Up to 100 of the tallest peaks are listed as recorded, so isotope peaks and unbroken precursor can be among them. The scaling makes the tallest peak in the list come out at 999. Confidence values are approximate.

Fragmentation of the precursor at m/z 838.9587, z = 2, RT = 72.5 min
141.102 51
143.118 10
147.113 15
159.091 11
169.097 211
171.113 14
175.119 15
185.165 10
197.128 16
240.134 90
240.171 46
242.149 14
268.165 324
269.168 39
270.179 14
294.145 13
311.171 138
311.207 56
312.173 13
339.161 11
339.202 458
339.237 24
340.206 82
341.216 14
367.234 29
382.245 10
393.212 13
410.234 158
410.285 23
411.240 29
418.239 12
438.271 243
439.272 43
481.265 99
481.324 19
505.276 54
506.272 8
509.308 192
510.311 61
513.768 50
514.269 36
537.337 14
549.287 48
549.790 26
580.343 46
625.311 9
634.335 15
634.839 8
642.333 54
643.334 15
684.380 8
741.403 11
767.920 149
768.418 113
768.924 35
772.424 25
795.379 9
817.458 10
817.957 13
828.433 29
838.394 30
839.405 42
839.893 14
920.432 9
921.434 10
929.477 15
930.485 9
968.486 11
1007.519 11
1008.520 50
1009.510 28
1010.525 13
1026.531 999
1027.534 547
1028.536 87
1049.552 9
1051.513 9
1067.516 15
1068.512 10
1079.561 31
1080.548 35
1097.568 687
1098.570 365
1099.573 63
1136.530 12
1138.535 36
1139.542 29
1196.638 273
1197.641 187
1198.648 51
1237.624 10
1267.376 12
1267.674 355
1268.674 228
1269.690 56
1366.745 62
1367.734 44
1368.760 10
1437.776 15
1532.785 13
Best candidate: [Carbamyl]-VPAVAVAPTSVHSSVGR, probability 85% or anything else, probability 15%
Modified residues: carbamylation on the N-terminus
Elemental formula: C72H121N23O23
Monoisotopic mass: 1675.9006 Da
Mass error: +1.4 ppm
Explained intensity: 89%
Backbone bonds with an ion: 14 of 16
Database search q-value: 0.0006
Observed mass: 1675.903 Da
Peaks accounted for: internal-PA-CO = 141.102 | internal-AV-CO = 143.118 | internal-PA = 169.097 | internal-AV = 171.113 | y1 = 175.119 | b2 = 240.134 | internal-AVA = 242.149 | internal-PAV = 268.165 | internal-PAV isotope = 269.168 | internal-VAV = 270.179 | b3 = 311.171 | b3 isotope = 312.173 | internal-PAVA = 339.202 | internal-PAVA isotope = 340.206 | internal-AVAV = 341.216 | a4 = 382.245 | b4 = 410.234 | b4 isotope = 411.240 | y4 = 418.239 | internal-PAVAV = 438.271 | internal-PAVAV isotope = 439.272 | y5 = 505.276 | internal-PAVAVA = 509.308 | internal-PAVAVA isotope = 510.311 | y10++ = 513.768 | y10++ isotope = 514.269 | y11++ = 549.287 | y11++ isotope = 549.790 | b6 = 580.343 | y6-NH3 = 625.311 | y13++ = 634.335 | y13++ isotope = 634.839 | y6 = 642.333 | y6 isotope = 643.334 | y7 = 741.403 | y16++ = 767.920 | y16++ isotope = 768.418 | y16++ 2nd isotope = 768.924 | y8 = 828.433 | y9 = 929.477 | y9 isotope = 930.485 | y10-H2O = 1008.520 | y10-NH3 = 1009.510 | y10 = 1026.531 | y10 isotope = 1027.534 | y10 2nd isotope = 1028.536 | y11-H2O = 1079.561 | y11-NH3 = 1080.548 | y11 = 1097.568 | y11 isotope = 1098.570 | y11 2nd isotope = 1099.573 | y12 = 1196.638 | y12 isotope = 1197.641 | y12 2nd isotope = 1198.648 | y13 = 1267.674 | y13 isotope = 1268.674 | y14 = 1366.745 | y15 = 1437.776

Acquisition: Taxonomy: Rattus norvegicus. The protease here was trypsin. Setup: Q Exactive, HCD.